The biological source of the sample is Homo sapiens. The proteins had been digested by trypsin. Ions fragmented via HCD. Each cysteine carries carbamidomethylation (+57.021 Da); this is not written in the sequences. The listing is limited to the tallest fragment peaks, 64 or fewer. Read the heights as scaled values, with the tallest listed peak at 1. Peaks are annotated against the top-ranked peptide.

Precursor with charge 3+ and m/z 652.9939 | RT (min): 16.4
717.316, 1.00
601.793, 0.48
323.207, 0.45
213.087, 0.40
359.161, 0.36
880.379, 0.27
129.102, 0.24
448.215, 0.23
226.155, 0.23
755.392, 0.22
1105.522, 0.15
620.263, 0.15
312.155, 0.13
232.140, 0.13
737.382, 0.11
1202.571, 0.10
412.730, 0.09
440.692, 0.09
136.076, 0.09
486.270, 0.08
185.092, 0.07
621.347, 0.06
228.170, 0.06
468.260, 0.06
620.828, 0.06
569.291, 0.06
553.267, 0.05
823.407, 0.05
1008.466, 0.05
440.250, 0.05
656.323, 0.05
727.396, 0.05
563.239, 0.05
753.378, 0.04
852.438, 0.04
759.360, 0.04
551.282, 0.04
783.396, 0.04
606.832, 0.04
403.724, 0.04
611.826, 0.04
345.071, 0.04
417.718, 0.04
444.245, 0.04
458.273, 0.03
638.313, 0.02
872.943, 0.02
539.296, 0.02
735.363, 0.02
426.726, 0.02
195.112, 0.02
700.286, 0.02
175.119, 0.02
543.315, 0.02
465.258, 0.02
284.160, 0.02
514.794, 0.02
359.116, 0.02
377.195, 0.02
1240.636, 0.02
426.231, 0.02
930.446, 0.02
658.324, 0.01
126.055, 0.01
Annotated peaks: 175.119 -> y1 +R, 232.140 -> y2 +G, 448.215 -> y4 +SE, 563.239 -> y5 +D, 620.263 -> y6 +G, 717.316 -> y7 +P, 359.161 -> y7^2, 880.379 -> y8 +Y, 440.692 -> y8^2, 1008.466 -> y9 +K, 1105.522 -> y10 +P, 553.267 -> y10^2, 1202.571 -> y11 +P, 601.793 -> y11^2, 759.360 -> y14^2 +ESV, 823.407 -> y15^2 +K, 872.943 -> y16^2 +V, 930.446 -> y17^2 +D, 213.087 -> b2 +PD, 312.155 -> b3 +V, 440.250 -> b4 +K, 569.291 -> b5 +E, 656.323 -> b6 +S, 755.392 -> b7 +V, 852.438 -> b8 +P, 426.726 -> b8^2, 539.296 -> b10^2 +PK, 1240.636 -> b11 +Y, 620.828 -> b11^2, 700.286 -> y7-NH3, 551.282 -> b5-H2O, 638.313 -> b6-H2O, 737.382 -> b7-H2O, 417.718 -> b8-H2O^2, 611.826 -> b11-H2O^2, 185.092 -> a2, 284.160 -> a3, 727.396 -> a7, 195.112 -> int. PP, 226.155 -> int. PK, 228.170 -> int. VK, 323.207 -> int. PPK, 444.245 -> int. VKES, 486.270 -> int. PPKY, 136.076 -> imm. Y
Candidate: PDVKESVPPKYPGDSEGR
Reliability: 99%
Modified residues: none; Elemental formula: C85H133N23O30; Calculated mass: 1955.9589 Da; Precursor error: +0.5 ppm; Protein's organism: Homo sapiens; Residues the ladder does not order: S15-E16